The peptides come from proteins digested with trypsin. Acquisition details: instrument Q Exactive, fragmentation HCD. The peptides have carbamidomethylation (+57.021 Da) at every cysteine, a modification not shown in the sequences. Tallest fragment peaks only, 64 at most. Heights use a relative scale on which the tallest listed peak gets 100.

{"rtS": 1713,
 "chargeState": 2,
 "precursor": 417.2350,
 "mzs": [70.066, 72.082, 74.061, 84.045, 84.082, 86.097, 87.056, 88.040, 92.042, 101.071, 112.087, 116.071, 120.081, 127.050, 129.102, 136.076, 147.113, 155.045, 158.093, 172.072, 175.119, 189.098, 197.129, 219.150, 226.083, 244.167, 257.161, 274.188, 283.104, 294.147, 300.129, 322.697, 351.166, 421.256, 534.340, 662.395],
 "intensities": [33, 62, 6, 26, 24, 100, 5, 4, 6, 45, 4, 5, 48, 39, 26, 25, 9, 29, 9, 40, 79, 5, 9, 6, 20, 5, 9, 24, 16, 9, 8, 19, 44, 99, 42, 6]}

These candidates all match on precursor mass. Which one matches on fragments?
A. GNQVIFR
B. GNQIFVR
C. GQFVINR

Answer: B
The counts of b and y ions that match are 5 for A, 7 for B and 1 for C.

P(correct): 0.99
Assignments:
- 72.082: imm(V)
- 84.045: imm(Q-NH3)
- 86.097: imm(L/I)
- 87.056: imm(N)
- 101.071: imm(Q)
- 112.087: imm(R-NH3)
- 120.081: imm(F)
- 155.045: b2-NH3
- 158.093: y1-NH3
- 172.072: b2
- 175.119: y1
- 257.161: y2-NH3
- 274.188: y2
- 283.104: b3-NH3
- 300.129: b3
- 421.256: y3
- 534.340: y4
- 662.395: y5